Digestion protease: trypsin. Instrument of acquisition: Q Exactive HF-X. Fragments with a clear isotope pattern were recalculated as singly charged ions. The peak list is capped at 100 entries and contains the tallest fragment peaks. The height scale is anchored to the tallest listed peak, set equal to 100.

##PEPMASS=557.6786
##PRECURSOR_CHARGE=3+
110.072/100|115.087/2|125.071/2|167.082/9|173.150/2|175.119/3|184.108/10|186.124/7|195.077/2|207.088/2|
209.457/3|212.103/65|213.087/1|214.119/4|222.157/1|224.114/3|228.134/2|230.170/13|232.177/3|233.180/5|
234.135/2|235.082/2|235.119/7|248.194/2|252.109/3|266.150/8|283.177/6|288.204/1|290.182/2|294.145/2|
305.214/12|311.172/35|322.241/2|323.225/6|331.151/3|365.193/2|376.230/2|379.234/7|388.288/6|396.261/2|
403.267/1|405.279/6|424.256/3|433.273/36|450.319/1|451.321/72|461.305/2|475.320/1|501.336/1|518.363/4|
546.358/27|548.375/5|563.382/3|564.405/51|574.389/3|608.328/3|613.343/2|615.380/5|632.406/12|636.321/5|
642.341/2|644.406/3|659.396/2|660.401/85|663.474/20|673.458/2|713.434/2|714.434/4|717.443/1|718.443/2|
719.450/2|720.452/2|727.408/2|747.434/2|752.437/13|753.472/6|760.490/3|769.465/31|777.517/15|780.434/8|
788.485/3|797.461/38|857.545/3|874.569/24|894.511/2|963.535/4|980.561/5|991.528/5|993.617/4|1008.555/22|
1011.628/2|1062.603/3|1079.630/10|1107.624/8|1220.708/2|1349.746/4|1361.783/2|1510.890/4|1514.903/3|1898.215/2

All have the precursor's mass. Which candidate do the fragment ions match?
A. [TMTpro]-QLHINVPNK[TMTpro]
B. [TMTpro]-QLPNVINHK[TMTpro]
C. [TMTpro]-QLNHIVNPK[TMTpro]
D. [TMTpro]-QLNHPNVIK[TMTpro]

D, sequence [TMTpro]-QLNHPNVIK[TMTpro].

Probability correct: 99%
Fragment assignments:
110.072: immonium H
660.401: b3
451.321: y1
212.103: int. PN
564.405: y2
797.461: b4
433.273: b1
311.172: int. PNV
769.465: a4
546.358: b2
874.569: y5
1008.555: b6
663.474: y3
777.517: y4
305.214: intact tag
632.406: a3
1079.630: a7
184.108: int. PN-CO
780.434: b4-NH3
1107.624: b7
186.124: int. NV-CO
235.119: int. HP
405.279: a1
980.561: a6
991.528: b6-NH3
518.363: a2
214.119: int. NV
224.114: int. NH-CO
424.256: int. PNVI
252.109: int. NH
760.490: y4-NH3
857.545: y5-NH3
894.511: b5
1220.708: b8
228.134: int. LN
1011.628: y6
365.193: int. LNH